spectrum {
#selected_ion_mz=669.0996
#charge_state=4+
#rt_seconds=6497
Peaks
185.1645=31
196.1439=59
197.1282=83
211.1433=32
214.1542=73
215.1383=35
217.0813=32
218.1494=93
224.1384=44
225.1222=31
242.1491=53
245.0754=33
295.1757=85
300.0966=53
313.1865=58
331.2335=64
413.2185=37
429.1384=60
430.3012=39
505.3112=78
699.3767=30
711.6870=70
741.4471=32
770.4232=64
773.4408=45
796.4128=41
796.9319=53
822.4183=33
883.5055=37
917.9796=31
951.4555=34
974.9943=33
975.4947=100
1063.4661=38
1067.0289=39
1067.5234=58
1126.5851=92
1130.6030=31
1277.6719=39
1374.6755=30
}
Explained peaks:
  211.1433 internal-PI
  214.1542 a2
  217.0813 internal-DE-28
  218.1494 y2
  224.1384 b2-18
  225.1222 b2-17
  242.1491 b2
  245.0754 internal-DE
  295.1757 b3-18
  313.1865 b3
  331.2335 y3
  413.2185 internal-PIW(ox)
  430.3012 y4
  505.3112 b5-18
  773.4408 y7
  796.4128 y14^2
  822.4183 b7-18
  951.4555 b8-18
  974.9943 y17^2
  1067.0289 y18-18^2
  1067.5234 y18-17^2
  1130.6030 y10
  1277.6719 y11
Assignment: QLAPIW(ox)DELGEKFNDKDDIVIAK 40%
Precursor neutral mass: 2672.369 Da

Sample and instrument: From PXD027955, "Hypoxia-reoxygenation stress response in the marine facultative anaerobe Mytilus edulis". The sample was taken from Mytilus edulis. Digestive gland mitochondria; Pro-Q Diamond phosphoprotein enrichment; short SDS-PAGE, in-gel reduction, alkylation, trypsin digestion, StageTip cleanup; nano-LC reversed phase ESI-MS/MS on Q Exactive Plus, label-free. Sample details: material: digestive gland mitochondria; extract: phosphoprotein enrichment; treatment: normoxic control. Digestion protease: trypsin.